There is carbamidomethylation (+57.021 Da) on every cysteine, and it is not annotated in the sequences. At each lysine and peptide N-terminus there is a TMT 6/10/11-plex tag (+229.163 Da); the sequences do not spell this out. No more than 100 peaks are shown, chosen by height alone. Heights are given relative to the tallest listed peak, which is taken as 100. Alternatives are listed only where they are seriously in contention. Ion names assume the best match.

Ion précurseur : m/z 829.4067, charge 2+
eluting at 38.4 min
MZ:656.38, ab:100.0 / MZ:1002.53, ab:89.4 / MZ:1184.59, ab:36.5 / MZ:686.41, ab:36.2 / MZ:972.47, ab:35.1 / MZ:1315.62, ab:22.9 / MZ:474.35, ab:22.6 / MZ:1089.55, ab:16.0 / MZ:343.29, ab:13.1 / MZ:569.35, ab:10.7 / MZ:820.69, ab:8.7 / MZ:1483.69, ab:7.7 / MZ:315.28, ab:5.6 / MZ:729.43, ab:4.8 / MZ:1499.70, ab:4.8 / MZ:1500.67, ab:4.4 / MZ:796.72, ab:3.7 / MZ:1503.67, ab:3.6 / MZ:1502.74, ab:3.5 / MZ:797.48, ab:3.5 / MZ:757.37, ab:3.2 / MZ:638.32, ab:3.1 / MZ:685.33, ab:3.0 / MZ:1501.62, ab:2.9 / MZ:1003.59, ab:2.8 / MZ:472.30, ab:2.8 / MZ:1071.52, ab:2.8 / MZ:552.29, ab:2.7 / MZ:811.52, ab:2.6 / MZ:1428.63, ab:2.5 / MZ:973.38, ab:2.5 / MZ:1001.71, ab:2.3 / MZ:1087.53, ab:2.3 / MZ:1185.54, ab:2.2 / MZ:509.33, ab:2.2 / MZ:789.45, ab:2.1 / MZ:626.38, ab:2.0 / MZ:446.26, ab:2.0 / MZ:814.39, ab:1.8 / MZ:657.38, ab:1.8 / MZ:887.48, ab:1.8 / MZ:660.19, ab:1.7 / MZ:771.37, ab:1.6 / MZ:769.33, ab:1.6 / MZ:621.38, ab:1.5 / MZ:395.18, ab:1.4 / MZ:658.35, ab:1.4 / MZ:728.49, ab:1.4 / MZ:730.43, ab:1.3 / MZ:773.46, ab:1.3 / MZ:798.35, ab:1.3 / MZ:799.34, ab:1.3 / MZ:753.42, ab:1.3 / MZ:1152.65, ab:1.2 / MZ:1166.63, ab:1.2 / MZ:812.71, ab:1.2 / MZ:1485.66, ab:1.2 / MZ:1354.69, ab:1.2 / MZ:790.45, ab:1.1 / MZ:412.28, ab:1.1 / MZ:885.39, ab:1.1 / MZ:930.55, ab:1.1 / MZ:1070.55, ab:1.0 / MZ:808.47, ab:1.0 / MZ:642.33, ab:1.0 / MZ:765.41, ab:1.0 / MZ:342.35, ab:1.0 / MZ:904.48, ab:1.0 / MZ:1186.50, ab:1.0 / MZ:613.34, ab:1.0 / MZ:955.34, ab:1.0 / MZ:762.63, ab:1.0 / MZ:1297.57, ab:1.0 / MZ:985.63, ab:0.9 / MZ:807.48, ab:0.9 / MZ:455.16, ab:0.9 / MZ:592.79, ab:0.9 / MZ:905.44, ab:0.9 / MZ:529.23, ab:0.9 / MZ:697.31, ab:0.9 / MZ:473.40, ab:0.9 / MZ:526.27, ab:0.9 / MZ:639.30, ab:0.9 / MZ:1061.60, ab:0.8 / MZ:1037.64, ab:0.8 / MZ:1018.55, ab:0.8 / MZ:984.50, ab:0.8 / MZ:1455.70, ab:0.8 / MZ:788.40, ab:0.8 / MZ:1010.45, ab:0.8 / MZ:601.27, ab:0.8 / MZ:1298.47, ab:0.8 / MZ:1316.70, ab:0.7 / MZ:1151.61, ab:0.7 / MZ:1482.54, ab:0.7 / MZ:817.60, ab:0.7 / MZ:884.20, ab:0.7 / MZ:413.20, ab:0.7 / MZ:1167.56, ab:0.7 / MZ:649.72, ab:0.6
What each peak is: y4 472.30, y5 +P 569.35, y6 +S 656.38, y9 +SND 972.47, y10 +D 1087.53, y11 +P 1184.59, y12 +M 1315.62, b1 +I 343.29, b2 +M 474.35, b4 +PD 686.41, b7 +SND 1002.53, b8 +S 1089.55, b12 1483.69, y5-NH3 552.29, y6-H2O 638.32, b8-H2O 1071.52, a1 315.28, a2 446.26, p-H2O++ 820.69, y4 isotope 473.40, y6-H2O isotope 639.30, y6 isotope 657.38, y9 isotope 973.38, b7 isotope 1003.59, y11 isotope 1185.54, y12 isotope 1316.70
Leading candidate: IMPDSNDSPPAER, probability 0.99
Modified residues: only the fixed ones
Monoisotopic mass: 1656.7980 Da
Error: +0.5 ppm
Bond coverage: 8 of 12
Protein: Spindlin-1 (SPIN1, Q9Y657)
Observed mass: 1656.799 Da
Order taken from the database: S5-D7, P10-E12

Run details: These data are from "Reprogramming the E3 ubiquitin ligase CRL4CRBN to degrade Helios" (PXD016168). Sample species: Homo sapiens. Sample conditions: run type: fraction series; strain: Jurkat; material: cells; health: T-cell acute lymphoblastic leukemia cell line; time: 4 hours; tmt channels: vehicle (DMSO) x3, ALV1 1 µM, ALV2 1 µM; fraction: 10. Peptides were produced with trypsin as the protease. Spectra were recorded on Orbitrap Fusion Lumos using CID fragmentation. Fragment m/z values are accurate only to about 0.5.